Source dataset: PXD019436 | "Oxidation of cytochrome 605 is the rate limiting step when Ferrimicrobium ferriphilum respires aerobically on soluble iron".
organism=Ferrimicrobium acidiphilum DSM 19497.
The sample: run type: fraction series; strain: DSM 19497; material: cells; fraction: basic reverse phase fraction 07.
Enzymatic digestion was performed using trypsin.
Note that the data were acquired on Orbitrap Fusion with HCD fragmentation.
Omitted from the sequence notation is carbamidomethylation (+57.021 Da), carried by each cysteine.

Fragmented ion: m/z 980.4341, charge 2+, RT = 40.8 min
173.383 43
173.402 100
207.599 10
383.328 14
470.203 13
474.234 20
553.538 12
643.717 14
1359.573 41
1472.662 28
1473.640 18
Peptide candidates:
  DWSVIDSYDYELPSDR - uncertain
Fragment ions: 470.203 is b4-H2O; 474.234 is y4; 1359.573 is y11; 1472.662 is y12